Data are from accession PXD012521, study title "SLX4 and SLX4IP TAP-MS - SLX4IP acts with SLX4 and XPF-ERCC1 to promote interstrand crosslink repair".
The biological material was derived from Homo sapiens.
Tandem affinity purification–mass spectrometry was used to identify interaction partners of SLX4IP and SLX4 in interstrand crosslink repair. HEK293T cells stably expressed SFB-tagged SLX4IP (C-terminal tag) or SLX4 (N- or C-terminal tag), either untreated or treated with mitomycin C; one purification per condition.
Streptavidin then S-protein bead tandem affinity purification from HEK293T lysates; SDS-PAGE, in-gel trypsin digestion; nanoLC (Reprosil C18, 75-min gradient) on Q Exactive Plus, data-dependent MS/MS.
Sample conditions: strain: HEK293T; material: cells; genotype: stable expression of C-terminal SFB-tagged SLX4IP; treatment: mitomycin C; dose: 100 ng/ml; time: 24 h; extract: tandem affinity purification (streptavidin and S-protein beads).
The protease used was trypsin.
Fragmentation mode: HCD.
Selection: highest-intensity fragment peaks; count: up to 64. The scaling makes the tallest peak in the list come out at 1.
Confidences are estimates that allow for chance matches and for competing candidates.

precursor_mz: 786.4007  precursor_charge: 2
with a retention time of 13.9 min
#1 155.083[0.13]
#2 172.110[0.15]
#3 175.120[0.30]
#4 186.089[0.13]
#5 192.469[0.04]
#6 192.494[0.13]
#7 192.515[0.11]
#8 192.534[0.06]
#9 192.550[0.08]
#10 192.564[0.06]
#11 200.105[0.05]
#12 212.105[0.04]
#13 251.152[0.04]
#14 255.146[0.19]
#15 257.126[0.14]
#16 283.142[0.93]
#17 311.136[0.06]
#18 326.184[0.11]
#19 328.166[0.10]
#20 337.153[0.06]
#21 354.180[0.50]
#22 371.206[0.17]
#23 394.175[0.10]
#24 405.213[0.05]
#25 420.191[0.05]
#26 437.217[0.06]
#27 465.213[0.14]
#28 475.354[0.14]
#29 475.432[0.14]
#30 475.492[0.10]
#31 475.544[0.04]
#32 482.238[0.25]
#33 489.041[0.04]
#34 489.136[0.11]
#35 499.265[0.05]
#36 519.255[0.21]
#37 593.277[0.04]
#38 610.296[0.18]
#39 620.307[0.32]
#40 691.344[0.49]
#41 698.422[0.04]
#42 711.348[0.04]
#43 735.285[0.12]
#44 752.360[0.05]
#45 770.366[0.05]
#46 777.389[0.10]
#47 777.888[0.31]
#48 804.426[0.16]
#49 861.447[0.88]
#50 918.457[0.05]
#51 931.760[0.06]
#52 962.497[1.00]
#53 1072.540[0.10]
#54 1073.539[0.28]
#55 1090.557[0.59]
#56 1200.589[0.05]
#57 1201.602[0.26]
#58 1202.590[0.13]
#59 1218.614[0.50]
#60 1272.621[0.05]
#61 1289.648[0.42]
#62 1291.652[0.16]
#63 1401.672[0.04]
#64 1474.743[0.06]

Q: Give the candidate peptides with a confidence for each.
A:
  PGQAQQTGLATNTER [99%]

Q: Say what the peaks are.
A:
- b2, 155.083
- internal-QA-28, 172.110
- y1, 175.120
- internal-GQ, 186.089
- internal-QA, 200.105
- a3, 255.146
- internal-QQ, 257.126
- b3, 283.142
- a4, 326.184
- internal-QAQ, 328.166
- b4-17, 337.153
- b4, 354.180
- y3, 405.213
- b5-17, 465.213
- b5, 482.238
- y4, 519.255
- b6-17, 593.277
- b6, 610.296
- y5, 620.307
- y6, 691.344
- b7, 711.348
- precursor-18^2, 777.389
- precursor-17^2, 777.888
- y7, 804.426
- y8, 861.447
- y9, 962.497
- y10-18, 1072.540
- y10-17, 1073.539
- y10, 1090.557
- y11, 1218.614
- y12-17, 1272.621
- y12, 1289.648
- y14, 1474.743

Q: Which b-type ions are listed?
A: b2, b3, b4, b5, b6 and b7.

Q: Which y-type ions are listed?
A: y1, y3, y4, y5, y6, y7, y8, y9, y10, y11, y12 and y14.

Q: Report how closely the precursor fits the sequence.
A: With a calculated m/z of 786.3922, the error comes to +10.7 ppm.

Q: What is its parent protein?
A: Protein SLX4IP (SLX4IP, Q5VYV7), residues 375 to 389.